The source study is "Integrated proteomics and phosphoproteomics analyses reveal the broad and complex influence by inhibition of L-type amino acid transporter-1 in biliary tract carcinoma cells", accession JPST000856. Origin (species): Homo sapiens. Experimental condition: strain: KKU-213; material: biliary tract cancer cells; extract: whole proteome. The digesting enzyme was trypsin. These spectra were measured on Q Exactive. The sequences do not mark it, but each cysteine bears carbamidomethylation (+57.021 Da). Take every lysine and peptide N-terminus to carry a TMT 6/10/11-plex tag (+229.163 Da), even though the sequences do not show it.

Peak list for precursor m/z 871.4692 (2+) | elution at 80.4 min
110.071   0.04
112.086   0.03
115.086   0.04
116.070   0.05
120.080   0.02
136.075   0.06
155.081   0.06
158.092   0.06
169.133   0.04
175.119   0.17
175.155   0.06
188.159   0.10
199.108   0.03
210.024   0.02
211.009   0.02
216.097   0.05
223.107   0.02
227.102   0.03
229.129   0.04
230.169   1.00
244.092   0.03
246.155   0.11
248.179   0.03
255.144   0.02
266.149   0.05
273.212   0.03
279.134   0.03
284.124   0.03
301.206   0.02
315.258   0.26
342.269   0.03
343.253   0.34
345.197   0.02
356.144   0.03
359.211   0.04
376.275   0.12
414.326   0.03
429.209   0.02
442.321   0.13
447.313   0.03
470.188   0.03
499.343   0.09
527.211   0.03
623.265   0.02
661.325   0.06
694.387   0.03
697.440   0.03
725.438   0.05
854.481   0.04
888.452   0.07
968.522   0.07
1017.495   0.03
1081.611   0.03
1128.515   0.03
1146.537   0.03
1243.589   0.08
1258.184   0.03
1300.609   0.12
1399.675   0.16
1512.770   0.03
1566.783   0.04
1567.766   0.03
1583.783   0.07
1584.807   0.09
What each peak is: 175.119 -> y1 +R, 246.155 -> y2 +A, 661.325 -> y6, 888.452 -> y8 +NL, 1017.495 -> y9 +E, 1146.537 -> y10 +E, 1243.589 -> y11 +P, 1300.609 -> y12 +G, 1399.675 -> y13 +V, 343.253 -> b1 +I, 442.321 -> b2 +V, 499.343 -> b3 +G, 725.438 -> b5 +PE, 854.481 -> b6 +E, 968.522 -> b7 +N, 1081.611 -> b8 +L, 158.092 -> y1-NH3, 229.129 -> y2-NH3, 429.209 -> y4-NH3, 315.258 -> a1, 414.326 -> a2, 697.440 -> a5, 155.081 -> int(GP), 199.108 -> int(PE-CO), 216.097 -> int(SQ), 227.102 -> int(PE), 244.092 -> int(EN), 284.124 -> int(GPE), 356.144 -> int(PEE), 470.188 -> int(PEEN), 112.086 -> R-NH3 immonium, 230.169 -> tag ion
Call: IVGPEENLSQAEAR
Probability: 99%
PTMs: only the fixed ones; Elemental formula: C71[13C]4H125N20[15N]O26; Monoisotopic mass: 1740.9209 Da; Mass error: +1.7 ppm; Matched intensity: 72%; Cleavages seen: 10 of 13; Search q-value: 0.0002; Protein match: Procollagen-lysine,2-oxoglutarate 5-dioxygenase 2 (PLOD2, O00469); Residues: 359-372; Species: Homo sapiens